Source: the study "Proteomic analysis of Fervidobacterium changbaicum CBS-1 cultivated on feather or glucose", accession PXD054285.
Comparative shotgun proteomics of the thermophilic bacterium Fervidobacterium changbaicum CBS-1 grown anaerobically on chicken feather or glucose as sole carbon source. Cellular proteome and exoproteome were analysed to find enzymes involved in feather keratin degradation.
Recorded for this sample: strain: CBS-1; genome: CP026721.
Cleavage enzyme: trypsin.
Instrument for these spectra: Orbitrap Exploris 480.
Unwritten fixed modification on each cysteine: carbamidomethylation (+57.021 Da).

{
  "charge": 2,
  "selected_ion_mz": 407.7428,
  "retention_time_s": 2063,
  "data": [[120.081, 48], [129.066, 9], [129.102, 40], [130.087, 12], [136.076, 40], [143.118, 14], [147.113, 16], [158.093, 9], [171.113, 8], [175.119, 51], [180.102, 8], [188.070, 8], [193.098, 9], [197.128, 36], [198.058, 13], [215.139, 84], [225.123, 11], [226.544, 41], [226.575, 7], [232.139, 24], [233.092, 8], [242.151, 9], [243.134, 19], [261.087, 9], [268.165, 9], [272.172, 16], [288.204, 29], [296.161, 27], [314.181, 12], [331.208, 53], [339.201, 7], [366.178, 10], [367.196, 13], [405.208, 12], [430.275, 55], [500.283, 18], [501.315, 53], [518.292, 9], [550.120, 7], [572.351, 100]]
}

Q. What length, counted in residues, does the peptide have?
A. Number of residues: 8.

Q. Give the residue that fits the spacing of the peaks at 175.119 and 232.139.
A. The residue matching the gap of 57.020 is glycine (G), residue mass 57.021.

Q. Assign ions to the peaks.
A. 143.118: AV-CO internal; 158.093: y1-NH3; 171.113: AV internal; 175.119: y1; 215.139: a2; 225.123: b2-H2O; 232.139: y2; 242.151: AAV internal; 243.134: b2; 296.161: b3-H2O; 314.181: y3-NH3; 331.208: y3; 367.196: b4-H2O; 430.275: y4; 501.315: y5; 572.351: y6

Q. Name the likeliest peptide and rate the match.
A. ELAAVVGR (0.99)

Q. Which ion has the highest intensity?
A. It is y6 at m/z 572.351: the last 6 residues (AAVVGR), charge 1+.

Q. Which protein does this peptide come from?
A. Probable butyrate kinase (buk, A0ABX5QPX2), residues 66 to 73.

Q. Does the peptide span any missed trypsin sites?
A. Count: 0.

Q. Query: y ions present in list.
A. y1, y2, y3, y4, y5 and y6.